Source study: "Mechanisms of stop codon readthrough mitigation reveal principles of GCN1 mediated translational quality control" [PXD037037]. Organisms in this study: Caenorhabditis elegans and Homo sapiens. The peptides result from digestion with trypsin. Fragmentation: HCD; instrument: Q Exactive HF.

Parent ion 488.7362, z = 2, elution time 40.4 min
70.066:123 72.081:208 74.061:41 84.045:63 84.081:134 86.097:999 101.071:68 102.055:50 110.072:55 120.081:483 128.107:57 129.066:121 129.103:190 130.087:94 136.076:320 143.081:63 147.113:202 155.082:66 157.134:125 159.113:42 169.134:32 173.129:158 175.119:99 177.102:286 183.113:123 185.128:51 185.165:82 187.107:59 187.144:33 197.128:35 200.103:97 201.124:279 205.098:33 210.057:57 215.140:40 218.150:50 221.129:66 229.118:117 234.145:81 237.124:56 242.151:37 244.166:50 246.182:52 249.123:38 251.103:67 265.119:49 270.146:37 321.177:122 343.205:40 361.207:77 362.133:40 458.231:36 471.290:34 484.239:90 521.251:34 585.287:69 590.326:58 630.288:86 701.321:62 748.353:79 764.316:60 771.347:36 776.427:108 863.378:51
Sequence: LDYTYSSK
ID confidence: 0.99
Also possible: none
Chemical formula: C44H65N9O16
Share of listed intensity explained: 42%
Bonds covered: 7 of 7
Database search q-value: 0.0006
Order not fixed by the main ion series: none
Peak annotations: 74.061 = imm T; 84.081 = imm K-NH3; 86.097 = imm L/I; 129.103 = y1-H2O+; 130.087 = y1-NH3+; 136.076 = imm Y; 147.113 = y1+; 201.124 = a2+; 229.118 = b2+; 234.145 = y2+; 321.177 = y3+; 484.239 = y4+; 585.287 = y5+; 748.353 = y6+; 863.378 = y7+